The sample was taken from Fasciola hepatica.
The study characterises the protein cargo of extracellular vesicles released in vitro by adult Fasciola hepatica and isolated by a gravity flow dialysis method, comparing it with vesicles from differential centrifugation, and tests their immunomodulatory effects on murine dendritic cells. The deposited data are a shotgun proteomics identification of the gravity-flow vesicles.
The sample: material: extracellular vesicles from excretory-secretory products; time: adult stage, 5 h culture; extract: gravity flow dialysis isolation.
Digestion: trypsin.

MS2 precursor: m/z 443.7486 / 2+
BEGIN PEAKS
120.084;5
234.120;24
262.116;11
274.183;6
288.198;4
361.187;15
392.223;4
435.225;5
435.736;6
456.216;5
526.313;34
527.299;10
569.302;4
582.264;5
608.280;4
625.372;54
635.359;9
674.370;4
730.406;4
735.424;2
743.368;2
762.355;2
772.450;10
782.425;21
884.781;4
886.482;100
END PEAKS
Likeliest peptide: NFVTHIR (confidence 95%)
Modifications: none
Chemical formula: C40H63N13O10
Monoisotopic mass: 885.4821 Da
Mass error: +0.6 ppm
Intensity explained: 72%
Backbone bonds with an ion: 4 of 6
Source protein: Retinol dehydrogenase 12 (D915_007734, A0A4E0RYM6)
Protein's organism: Fasciola hepatica
Precursor neutral mass: 885.483 Da
Residues the ladder does not order: T4-H5, I6-R7
Labelled peaks: parent = 886.482, y5 = 625.372, y4 = 526.313, a2 = 234.120, b3 = 361.187, b2 = 262.116, y6 = 772.450, b5-NH3 = 582.264, y2 = 288.198